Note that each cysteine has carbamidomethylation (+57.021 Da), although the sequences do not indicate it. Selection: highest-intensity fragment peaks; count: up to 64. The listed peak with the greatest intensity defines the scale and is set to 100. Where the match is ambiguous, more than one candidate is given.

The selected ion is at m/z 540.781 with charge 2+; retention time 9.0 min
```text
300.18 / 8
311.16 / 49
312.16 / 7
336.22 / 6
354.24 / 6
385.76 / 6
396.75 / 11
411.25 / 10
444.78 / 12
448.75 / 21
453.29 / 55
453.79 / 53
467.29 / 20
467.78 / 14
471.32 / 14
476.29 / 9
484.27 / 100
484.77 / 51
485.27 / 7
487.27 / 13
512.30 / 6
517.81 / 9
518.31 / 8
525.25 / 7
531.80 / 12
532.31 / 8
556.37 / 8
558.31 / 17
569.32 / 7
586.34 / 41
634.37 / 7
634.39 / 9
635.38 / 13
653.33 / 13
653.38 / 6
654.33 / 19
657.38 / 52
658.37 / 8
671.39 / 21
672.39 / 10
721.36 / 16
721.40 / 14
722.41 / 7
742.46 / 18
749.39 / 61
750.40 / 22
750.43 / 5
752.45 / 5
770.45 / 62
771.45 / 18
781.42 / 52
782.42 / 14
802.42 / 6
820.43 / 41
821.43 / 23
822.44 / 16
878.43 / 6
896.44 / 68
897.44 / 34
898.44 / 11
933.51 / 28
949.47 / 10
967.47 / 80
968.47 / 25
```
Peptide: IADKKDVYE
Confidence: 99%
PTMs: none
Intensity explained: 51%
Backbone bonds with an ion: 8 of 8
Protein match: Acyl carrier protein, mitochondrial (NDUFAB1, O14561)
Taxon: Homo sapiens
Neutral mass: 1079.547 Da
Order not shown by the fragments: none
Marked peaks:
* 311.16 = y2
* 525.25 = y4
* 653.33 = y5
* 781.42 = y6
* 896.44 = y7
* 448.75 = y7++
* 967.47 = y8
* 484.27 = y8++
* 300.18 = b3
* 556.37 = b5
* 671.39 = b6
* 336.22 = b6++
* 770.45 = b7
* 385.76 = b7++
* 933.51 = b8
* 878.43 = y7-H2O
* 949.47 = y8-H2O
* 411.25 = b4-NH3
* 654.33 = b6-NH3
* 752.45 = b7-H2O
* 742.46 = a7
* 531.80 = parent-H2O++
* 672.39 = b6 13C
* 771.45 = b7 13C
* 782.42 = y6 13C
* 897.44 = y7 13C
* 968.47 = y8 13C

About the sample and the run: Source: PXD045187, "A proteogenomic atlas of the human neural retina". Species: Homo sapiens. Sample details: material: neural retina; clinical group: healthy (no visual impairment). The digest was prepared with chymotrypsin. The data come from timsTOF Pro 2. Fragments were measured at unit resolution, so match them within 0.5 m/z.